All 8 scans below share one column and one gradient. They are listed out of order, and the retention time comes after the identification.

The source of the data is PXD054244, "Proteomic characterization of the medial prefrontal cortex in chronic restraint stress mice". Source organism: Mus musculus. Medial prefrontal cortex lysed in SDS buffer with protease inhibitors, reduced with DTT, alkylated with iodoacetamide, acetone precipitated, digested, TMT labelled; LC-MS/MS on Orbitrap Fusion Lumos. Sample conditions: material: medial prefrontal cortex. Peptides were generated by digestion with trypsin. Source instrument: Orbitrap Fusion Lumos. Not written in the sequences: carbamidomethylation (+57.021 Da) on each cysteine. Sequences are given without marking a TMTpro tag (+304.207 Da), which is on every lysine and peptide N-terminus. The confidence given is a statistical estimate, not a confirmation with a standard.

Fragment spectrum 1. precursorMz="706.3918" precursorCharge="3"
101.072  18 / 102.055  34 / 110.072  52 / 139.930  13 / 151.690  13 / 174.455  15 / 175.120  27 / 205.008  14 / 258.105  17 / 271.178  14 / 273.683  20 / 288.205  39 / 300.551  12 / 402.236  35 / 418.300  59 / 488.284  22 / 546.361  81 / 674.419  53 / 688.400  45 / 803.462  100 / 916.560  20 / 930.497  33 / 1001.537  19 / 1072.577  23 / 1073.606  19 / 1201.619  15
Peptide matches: {"LQQELEAANQSLAELR": 0.99}
Identified fragments:
803.46: b4+
546.36: b2+
418.30: b1+
674.42: b3+
688.40: y6+
288.21: y2+
102.06: immonium E
930.50: y8+
175.12: y1+
1072.58: y10+
488.28: y4+
916.56: b5+
1001.54: y9+
101.07: immonium Q
1201.62: y11+
271.18: y2-NH3+
RT (min): 54.7

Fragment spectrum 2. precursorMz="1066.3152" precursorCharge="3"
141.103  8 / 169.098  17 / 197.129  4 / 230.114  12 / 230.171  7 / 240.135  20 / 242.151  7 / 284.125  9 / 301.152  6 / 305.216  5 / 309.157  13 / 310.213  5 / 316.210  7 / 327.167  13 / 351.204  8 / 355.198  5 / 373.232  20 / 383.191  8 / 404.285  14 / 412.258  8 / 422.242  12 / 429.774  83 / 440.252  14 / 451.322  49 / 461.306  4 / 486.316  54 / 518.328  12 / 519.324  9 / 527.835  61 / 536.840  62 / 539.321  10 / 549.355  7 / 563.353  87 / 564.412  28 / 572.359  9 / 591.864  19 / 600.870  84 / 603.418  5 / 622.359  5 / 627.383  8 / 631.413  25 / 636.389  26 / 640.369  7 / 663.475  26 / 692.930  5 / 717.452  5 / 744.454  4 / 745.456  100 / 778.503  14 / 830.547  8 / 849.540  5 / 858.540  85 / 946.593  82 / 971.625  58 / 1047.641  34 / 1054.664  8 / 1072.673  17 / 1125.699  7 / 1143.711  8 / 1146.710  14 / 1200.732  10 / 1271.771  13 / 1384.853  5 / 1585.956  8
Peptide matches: {"VGGINLLTAGALAGVPAASLVTPADVIK": 0.99}
Identified fragments:
745.46: b5+
858.54: b6+
946.59: y6+
971.63: b7+
451.32: y1+
1047.64: y7+
564.41: y2+
663.48: y3+
631.41: b4+
240.14: PAA internal
169.10: PA internal
1072.67: b8+
440.25: PAASL internal
404.29: b1+
1146.71: y8+
778.50: y4+
327.17: PAAS internal
1271.77: b11+
230.11: TAG internal
518.33: b3+
1200.73: b10+
539.32: PAASLV internal
284.13: PAD internal
1585.96: y13+
383.19: PADV internal
1143.71: b9+
141.10: PA-CO internal
830.55: a6+
1054.66: b8-H2O+
1125.70: b9-H2O+
242.15: GAL internal
301.15: TAGA internal
849.54: y5+
603.42: a4+
305.22: cleaved tag
1384.85: b12+
461.31: b2+
197.13: VP internal
RT (min): 59.3

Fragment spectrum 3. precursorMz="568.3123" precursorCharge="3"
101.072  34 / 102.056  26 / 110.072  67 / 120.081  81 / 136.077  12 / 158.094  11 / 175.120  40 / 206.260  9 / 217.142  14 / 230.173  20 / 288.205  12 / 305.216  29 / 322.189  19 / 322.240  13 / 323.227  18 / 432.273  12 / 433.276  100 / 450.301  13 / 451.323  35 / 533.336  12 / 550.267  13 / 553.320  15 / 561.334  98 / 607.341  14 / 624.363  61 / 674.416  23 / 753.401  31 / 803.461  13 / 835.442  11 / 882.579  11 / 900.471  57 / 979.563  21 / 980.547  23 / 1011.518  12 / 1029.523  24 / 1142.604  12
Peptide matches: {"QQLEFEAQHIR": 0.99}
Identified fragments:
433.28: b1+
561.33: b2+
120.08: immonium F
110.07: immonium H
624.36: y5+
900.47: y7+
175.12: y1+
101.07: immonium Q
753.40: y6+
305.22: cleaved tag
102.06: immonium E
1029.52: y8+
674.42: b3+
553.32: y4+
607.34: y5-NH3+
803.46: b4+
533.34: a2+
1011.52: y8-H2O+
1142.60: y9+
288.21: y2+
158.09: y1-NH3+
RT (min): 31.0

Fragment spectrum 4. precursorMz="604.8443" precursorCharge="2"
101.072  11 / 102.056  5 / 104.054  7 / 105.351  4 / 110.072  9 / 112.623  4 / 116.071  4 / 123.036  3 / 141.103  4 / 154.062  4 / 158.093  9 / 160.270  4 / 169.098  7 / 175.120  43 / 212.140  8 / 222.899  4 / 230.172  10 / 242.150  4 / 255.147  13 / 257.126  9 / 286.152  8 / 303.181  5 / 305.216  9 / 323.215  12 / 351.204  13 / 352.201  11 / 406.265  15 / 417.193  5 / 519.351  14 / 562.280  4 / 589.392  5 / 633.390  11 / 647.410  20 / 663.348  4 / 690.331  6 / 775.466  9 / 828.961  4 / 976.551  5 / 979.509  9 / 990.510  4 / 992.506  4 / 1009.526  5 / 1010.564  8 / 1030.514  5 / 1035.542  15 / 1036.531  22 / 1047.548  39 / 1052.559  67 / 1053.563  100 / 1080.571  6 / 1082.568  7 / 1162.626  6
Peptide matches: {"TIQQMQR": 0.98}
Identified fragments:
175.12: y1+
647.41: b3+
406.27: b1+
519.35: b2+
101.07: immonium Q
775.47: b4+
158.09: y1-NH3+
305.22: cleaved tag
286.15: y2-NH3+
104.05: immonium M
690.33: y5+
303.18: y2+
417.19: y3-NH3+
562.28: y4+
RT (min): 23.2

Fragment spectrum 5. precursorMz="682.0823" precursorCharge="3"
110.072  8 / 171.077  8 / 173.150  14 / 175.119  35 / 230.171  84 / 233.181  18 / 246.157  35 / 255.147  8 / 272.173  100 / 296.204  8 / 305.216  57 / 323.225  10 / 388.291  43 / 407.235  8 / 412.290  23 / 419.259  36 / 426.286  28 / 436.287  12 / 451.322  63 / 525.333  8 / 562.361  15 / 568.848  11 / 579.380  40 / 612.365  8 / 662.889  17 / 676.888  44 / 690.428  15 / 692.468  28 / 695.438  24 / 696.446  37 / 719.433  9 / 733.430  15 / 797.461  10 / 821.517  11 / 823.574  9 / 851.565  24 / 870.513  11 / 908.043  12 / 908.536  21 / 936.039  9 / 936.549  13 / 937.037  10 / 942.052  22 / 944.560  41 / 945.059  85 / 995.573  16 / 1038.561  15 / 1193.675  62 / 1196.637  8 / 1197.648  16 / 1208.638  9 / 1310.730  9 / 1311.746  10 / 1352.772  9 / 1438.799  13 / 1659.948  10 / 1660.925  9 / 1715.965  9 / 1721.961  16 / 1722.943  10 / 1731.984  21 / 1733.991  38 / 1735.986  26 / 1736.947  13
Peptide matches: {"NKPTSSELQK": 0.99}
Identified fragments:
451.32: y1+
1193.68: y8+
305.22: cleaved tag
676.89: b7++
579.38: y2+
419.26: b1+
692.47: y3+
426.29: b2++
851.57: b2+
908.54: y5+
995.57: y6+
733.43: b8++
562.36: y2-NH3+
821.52: y4+
568.85: b5++
797.46: b9++
1352.77: b7+
823.57: a2+
612.37: b6++
525.33: b4++
RT (min): 24.7

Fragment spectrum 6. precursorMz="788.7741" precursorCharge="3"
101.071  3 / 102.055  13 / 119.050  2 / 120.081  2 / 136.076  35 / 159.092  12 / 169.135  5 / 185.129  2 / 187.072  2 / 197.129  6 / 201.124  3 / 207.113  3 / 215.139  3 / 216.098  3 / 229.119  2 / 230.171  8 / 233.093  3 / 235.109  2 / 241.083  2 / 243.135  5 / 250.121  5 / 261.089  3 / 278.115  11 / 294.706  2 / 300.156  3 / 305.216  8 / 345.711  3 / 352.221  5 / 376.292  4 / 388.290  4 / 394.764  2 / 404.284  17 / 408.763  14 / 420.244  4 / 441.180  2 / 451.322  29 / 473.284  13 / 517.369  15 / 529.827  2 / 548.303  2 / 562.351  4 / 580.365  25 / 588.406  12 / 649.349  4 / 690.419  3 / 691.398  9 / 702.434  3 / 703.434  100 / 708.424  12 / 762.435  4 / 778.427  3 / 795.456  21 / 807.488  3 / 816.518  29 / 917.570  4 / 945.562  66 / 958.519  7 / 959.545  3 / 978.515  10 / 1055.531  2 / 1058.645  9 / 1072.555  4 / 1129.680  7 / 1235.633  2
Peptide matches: {"VLADIELAYNYSQEK": 0.99}
Identified fragments:
703.43: b4+
945.56: b6+
136.08: immonium Y
451.32: y1+
816.52: b5+
580.37: y2+
795.46: y4+
404.28: b1+
517.37: b2+
102.06: immonium E
708.42: y3+
588.41: b3+
278.12: YN internal
1058.65: b7+
691.40: y3-NH3+
305.22: cleaved tag
1129.68: b8+
958.52: y5+
250.12: YN-CO internal
243.14: IE internal
562.35: y2-H2O+
376.29: a1+
1072.56: y6+
917.57: a6+
207.11: AY-CO internal
300.16: LAD internal
201.12: DI-CO internal
690.42: y3-H2O+
345.71: y3-H2O++
216.10: SQ internal
215.14: IE-CO internal
778.43: y4-NH3+
101.07: immonium Q
187.07: AD internal
1055.53: y6-NH3+
235.11: AY internal
1235.63: y7+
229.12: DI internal
441.18: YNY internal
185.13: LA internal
RT (min): 58.2

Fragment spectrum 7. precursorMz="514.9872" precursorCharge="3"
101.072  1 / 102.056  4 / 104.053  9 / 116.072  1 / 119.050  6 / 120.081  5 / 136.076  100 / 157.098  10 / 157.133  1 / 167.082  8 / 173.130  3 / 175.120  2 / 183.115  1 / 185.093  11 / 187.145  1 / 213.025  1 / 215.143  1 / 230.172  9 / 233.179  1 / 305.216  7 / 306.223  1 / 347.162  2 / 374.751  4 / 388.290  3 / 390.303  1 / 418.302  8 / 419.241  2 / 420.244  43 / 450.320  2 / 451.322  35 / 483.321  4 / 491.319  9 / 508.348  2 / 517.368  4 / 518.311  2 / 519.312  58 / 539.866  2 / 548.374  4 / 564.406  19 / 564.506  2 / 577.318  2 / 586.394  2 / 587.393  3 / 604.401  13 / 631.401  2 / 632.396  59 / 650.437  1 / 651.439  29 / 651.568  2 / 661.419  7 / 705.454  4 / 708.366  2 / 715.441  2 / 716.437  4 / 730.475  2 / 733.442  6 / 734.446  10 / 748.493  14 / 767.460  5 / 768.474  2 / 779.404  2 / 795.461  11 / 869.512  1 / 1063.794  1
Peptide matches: {"DVLYPSLK": 0.99}
Identified fragments:
136.08: immonium Y
632.40: b3+
519.31: b2+
420.24: b1+
451.32: y1+
651.44: y3+
564.41: y2+
748.49: y4+
604.40: a3+
795.46: b4+
185.09: PS internal
157.10: PS-CO internal
491.32: a2+
167.08: PS-H2O internal
305.22: cleaved tag
374.75: y4++
730.48: y4-H2O+
RT (min): 41.5

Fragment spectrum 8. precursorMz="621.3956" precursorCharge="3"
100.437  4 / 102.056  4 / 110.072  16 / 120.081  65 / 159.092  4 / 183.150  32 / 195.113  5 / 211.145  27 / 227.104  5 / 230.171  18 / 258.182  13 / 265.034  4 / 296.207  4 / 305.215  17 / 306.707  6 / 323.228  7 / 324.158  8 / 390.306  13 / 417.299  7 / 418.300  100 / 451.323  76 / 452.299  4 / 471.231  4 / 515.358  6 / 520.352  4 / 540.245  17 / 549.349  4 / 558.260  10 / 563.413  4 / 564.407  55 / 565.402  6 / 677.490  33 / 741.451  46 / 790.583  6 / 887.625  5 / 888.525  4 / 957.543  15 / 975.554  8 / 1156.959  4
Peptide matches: {"LPPEFSPLIIK": 0.99}
Identified fragments:
418.30: b1+
451.32: y1+
120.08: immonium F
564.41: y2+
741.45: b4+
677.49: y3+
183.15: PL-CO internal
211.15: PL internal
305.22: cleaved tag
957.54: b6-H2O+
390.31: a1+
558.26: PPEFS internal
975.55: b6+
324.16: PPE internal
515.36: b2+
790.58: y4+
227.10: PE internal
887.63: y5+
195.11: PP internal
102.06: immonium E
888.53: b5+
RT (min): 54.5